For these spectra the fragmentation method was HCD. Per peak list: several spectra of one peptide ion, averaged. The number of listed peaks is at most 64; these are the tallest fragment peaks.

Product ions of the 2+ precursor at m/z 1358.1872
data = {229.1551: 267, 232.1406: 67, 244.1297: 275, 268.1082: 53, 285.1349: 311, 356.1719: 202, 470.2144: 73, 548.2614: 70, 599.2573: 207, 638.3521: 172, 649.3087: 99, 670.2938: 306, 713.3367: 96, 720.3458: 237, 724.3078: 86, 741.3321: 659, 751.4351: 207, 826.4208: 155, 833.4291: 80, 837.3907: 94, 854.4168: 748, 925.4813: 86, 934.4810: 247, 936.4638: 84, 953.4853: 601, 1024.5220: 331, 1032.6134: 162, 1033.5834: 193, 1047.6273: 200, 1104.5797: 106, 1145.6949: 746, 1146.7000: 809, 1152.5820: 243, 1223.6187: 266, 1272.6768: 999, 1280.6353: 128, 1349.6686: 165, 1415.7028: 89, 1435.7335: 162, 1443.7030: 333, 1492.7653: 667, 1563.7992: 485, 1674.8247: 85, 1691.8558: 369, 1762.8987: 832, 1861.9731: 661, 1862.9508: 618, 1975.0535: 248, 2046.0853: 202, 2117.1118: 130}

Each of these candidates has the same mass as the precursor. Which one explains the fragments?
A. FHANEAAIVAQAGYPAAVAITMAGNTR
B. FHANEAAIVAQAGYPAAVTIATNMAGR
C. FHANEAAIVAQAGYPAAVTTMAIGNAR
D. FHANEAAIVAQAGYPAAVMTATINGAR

The peptide is FHANEAAIVAQAGYPAAVTIATNMAGR (B). Match counts for b and y ions: 27 for A, 30 for B, 27 for C and 26 for D.

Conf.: 0.99
What each peak is: 232.1406 (y2), 285.1349 (b2), 356.1719 (b3), 470.2144 (b4), 548.2614 (y5), 599.2573 (b5), 649.3087 (y6), 670.2938 (b6), 713.3367 (a7), 720.3458 (y7), 724.3078 (b7-NH3), 741.3321 (b7), 826.4208 (a8), 833.4291 (y8), 837.3907 (b8-NH3), 854.4168 (b8), 925.4813 (a9), 934.4810 (y9), 936.4638 (b9-NH3), 953.4853 (b9), 1024.5220 (b10), 1104.5797 (y11), 1152.5820 (b11), 1223.6187 (b12), 1272.6768 (y13), 1280.6353 (b13), 1349.6686 (parent-NH3²⁺), 1415.7028 (a14), 1435.7335 (y14), 1443.7030 (b14), 1492.7653 (y15), 1563.7992 (y16), 1674.8247 (y17-NH3), 1691.8558 (y17), 1762.8987 (y18), 1861.9731 (y19), 1862.9508 (y19 13C), 1975.0535 (y20), 2046.0853 (y21), 2117.1118 (y22)